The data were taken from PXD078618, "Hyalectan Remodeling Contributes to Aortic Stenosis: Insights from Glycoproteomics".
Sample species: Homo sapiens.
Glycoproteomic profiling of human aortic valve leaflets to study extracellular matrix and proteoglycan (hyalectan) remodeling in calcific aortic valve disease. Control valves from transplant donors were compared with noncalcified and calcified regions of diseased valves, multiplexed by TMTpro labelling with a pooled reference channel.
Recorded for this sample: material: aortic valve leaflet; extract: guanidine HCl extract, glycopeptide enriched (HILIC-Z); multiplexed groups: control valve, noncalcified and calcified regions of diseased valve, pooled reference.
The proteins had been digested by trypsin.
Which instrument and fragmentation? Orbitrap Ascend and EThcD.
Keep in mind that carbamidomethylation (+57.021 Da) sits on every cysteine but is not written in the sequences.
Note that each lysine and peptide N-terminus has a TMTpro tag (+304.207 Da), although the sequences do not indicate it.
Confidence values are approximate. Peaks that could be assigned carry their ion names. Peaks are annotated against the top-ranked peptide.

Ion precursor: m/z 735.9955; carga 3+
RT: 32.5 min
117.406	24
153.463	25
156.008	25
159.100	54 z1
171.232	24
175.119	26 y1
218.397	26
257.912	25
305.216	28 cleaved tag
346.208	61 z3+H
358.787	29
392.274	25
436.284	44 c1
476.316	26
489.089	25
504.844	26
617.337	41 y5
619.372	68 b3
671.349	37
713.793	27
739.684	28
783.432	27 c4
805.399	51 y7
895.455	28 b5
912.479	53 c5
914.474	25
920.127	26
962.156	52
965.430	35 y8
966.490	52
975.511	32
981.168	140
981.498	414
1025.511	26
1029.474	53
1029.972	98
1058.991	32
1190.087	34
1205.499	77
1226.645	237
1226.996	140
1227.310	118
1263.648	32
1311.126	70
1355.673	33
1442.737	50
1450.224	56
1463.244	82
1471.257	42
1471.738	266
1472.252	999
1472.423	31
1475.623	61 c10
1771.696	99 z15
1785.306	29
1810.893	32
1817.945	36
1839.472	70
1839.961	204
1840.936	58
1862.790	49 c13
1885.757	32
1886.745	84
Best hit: NTVM(+15.99)ECDACGMQQSVR
Confidence: 90%
Formula: C79[13C]7H145N25[15N]2O32S4 | Calculated mass: 2204.9607 Da | Bonds covered: 10 of 15 | Protein: Cartilage oligomeric matrix protein (COMP, P49747) | Organism: Homo sapiens | Order not fixed by the main ion series: T2-V3, C6-A8, S14-V15